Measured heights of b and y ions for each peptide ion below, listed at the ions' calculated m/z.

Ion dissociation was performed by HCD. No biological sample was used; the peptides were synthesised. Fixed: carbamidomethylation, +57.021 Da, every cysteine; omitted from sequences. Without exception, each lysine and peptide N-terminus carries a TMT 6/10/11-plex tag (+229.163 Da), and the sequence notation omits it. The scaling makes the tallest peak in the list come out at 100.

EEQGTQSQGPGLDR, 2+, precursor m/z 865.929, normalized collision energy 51
	175.119  100 [y1]
	290.146  9 [y2]
	359.213  77 [b1]
	403.230  3 [y3]
	460.251  40 [y4]
	488.255  58 [b2]
	557.304  12 [y5]
	614.326  10 [y6]
	616.314  30 [b3]
	673.335  28 [b4]
	742.384  2 [y7]
	774.383  12 [b5]
	829.416  3 [y8]
	902.442  6 [b6]
	989.474  2 [b7]

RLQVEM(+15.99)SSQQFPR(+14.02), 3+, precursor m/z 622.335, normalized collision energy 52
	189.135  100 [y1]
	193.639  50 [b1++]
	217.132  10 [y3++]
	250.181  17 [b2++]
	286.187  62 [y2]
	314.211  60 [b3++]
	363.745  19 [b4++]
	386.271  33 [b1]
	428.266  79 [b5++]
	433.256  20 [y3]
	499.355  85 [b2]
	501.784  8 [b6++]
	561.314  19 [y4]
	627.414  23 [b3]
	689.373  14 [y5]
	726.482  6 [b4]
	776.405  23 [y6]
	855.525  18 [b5]
	863.437  14 [y7]

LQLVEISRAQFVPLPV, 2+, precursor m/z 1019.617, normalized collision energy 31
	215.139  84 [y2]
	343.254  17 [b1]
	425.276  14 [y4]
	471.313  14 [b2]
	584.397  13 [b3]
	683.465  15 [b4]
	684.414  4 [b10++]
	757.948  20 [b11++]
	807.482  74 [b12++]
	812.508  13 [b5]
	856.009  28 [b13++]
	912.551  100 [b14++]
	925.592  8 [b6]
	961.077  10 [b15++]
	1113.641  5 [y10]
	1226.726  6 [y11]
	1355.768  6 [y12]
	1454.837  5 [y13]
	1567.921  5 [y14]
	1613.958  19 [b12]

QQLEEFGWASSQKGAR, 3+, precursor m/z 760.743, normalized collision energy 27
	120.081  23 [immonium F]
	175.119  38 [y1]
	246.156  4 [y2]
	303.178  13 [y3]
	358.229  40 [b1]
	438.267  7 [y6++]
	481.783  8 [y7++]
	486.287  40 [b2]
	517.301  12 [y8++]
	599.371  26 [b3]
	610.341  7 [y9++]
	638.852  14 [y10++]
	712.386  34 [y11++]
	728.414  55 [b4]
	776.907  19 [y12++]
	857.457  56 [b5]
	875.526  15 [y6]
	897.970  16 [y14++]
	962.000  26 [y15++]
	1004.525  21 [b6]
	1018.036  12 [b14++]
	1033.595  34 [y8]
	1053.555  34 [b15++]
	1061.547  100 [b7]
	1219.674  11 [y9]
	1247.626  8 [b8]
	1276.696  22 [y10]
	1318.663  8 [b9]
	1423.764  13 [y11]
	1552.807  10 [y12]
	1681.850  7 [y13]

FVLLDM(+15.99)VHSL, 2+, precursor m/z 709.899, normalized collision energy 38
	110.071  100 [immonium H]
	219.134  3 [y2]
	356.193  27 [y3]
	377.239  14 [b1]
	455.261  2 [y4]
	476.307  19 [b2]
	589.391  29 [b3]
	600.836  3 [b8++]
	602.297  1 [y5]
	644.352  3 [b9++]
	702.475  15 [b4]
	817.502  54 [b5]
	964.538  19 [b6]
	1063.606  9 [b7]

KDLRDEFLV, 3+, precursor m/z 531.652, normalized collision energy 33
	118.086  30 [y1]
	231.170  18 [y2]
	294.218  7 [b1++]
	351.731  100 [b2++]
	408.273  3 [b3++]
	486.324  3 [b4++]
	507.281  3 [y4]
	543.837  20 [b5++]
	608.359  38 [b6++]
	681.893  87 [b7++]
	702.455  10 [b2]
	738.435  58 [b8++]
	891.493  37 [y7]

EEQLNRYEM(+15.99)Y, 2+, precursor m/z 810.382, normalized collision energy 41
	182.081  11 [y1]
	329.117  2 [y2]
	359.213  35 [b1]
	488.255  53 [b2]
	500.275  28 [b6++]
	581.806  6 [b7++]
	616.314  100 [b3]
	646.328  18 [b8++]
	729.398  56 [b4]
	843.441  39 [b5]

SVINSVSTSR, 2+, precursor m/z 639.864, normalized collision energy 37
	175.119  57 [y1]
	262.151  11 [y2]
	317.202  55 [b1]
	363.199  7 [y3]
	416.271  61 [b2]
	450.231  15 [y4]
	529.355  50 [b3]
	549.299  10 [y5]
	636.331  25 [y6]
	643.398  71 [b4]
	730.430  100 [b5]
	750.374  45 [y7]
	829.498  42 [b6]
	863.458  65 [y8]
	916.530  33 [b7]
	962.527  49 [y9]
	1017.578  8 [b8]
	1104.610  32 [b9]

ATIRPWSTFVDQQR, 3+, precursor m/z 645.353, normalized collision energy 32
	175.119  18 [y1]
	301.207  3 [b1]
	303.178  2 [y2]
	336.224  22 [b4++]
	402.255  5 [b2]
	431.236  61 [y3]
	477.790  2 [b6++]
	515.339  5 [b3]
	521.306  3 [b7++]
	546.263  6 [y4]
	571.830  6 [b8++]
	632.309  3 [y10++]
	671.440  2 [b4]
	694.898  17 [b10++]
	752.411  100 [b11++]
	766.902  1 [y12++]
	792.400  7 [y6]
	816.441  13 [b12++]
	817.426  6 [y13++]
	880.470  10 [b13++]
	893.448  7 [y7]
	980.480  8 [y8]
	1166.559  2 [y9]
	1263.612  9 [y10]

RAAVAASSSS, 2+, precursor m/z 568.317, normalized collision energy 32
	106.050  8 [y1]
	193.082  50 [y2]
	280.114  12 [y3]
	349.729  16 [b5++]
	385.248  41 [b6++]
	386.271  5 [b1]
	428.764  63 [b7++]
	438.183  6 [y5]
	472.280  100 [b8++]
	515.796  85 [b9++]
	528.346  6 [b3]
	627.414  9 [b4]
	698.451  19 [b5]
	769.488  33 [b6]
	856.520  32 [b7]
	943.552  29 [b8]

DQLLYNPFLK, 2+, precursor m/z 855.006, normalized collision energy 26
	345.197  38 [b1]
	376.276  61 [y1]
	473.256  27 [b2]
	489.360  21 [y2]
	586.340  46 [b3]
	636.428  4 [y3]
	699.424  69 [b4]
	733.481  100 [y4]
	847.524  62 [y5]
	862.487  58 [b5]
	976.530  81 [b6]
	1010.587  50 [y6]
	1073.583  2 [b7]
	1123.671  30 [y7]
	1220.651  12 [b8]
	1236.755  10 [y8]
	1333.735  24 [b9]
	1364.814  13 [y9]

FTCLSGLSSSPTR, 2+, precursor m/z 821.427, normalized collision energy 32
	175.119  63 [y1]
	276.167  3 [y2]
	373.219  25 [y3]
	377.239  85 [b1]
	460.251  17 [y4]
	478.286  39 [b2]
	547.283  12 [y5]
	634.315  22 [y6]
	638.317  46 [b3]
	747.400  10 [y7]
	751.401  40 [b4]
	804.421  32 [y8]
	838.433  31 [b5]
	891.453  63 [y9]
	895.455  54 [b6]
	1004.537  35 [y10]
	1008.539  42 [b7]
	1095.571  31 [b8]
	1164.568  61 [y11]
	1182.603  21 [b9]
	1265.615  100 [y12]
	1269.635  39 [b10]
	1467.735  28 [b12]

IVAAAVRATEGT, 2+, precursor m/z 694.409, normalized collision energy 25
	306.130  3 [y3]
	343.254  85 [b1]
	407.177  3 [y4]
	442.323  50 [b2]
	455.805  23 [b7++]
	491.324  5 [b8++]
	513.360  18 [b3]
	541.848  6 [b9++]
	584.397  10 [b4]
	606.369  100 [b10++]
	634.880  30 [b11++]
	655.434  14 [b5]
	733.384  6 [y7]
	754.502  14 [b6]
	804.421  9 [y8]
	875.458  13 [y9]
	946.495  27 [y10]
	1045.564  51 [y11]

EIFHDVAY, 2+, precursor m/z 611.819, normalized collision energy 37
	182.081  3 [y1]
	253.118  2 [y2]
	359.213  7 [b1]
	378.716  20 [b4++]
	436.229  100 [b5++]
	472.297  17 [b2]
	485.763  3 [b6++]
	521.282  1 [b7++]
	619.365  62 [b3]
	756.424  2 [b4]
	871.451  6 [b5]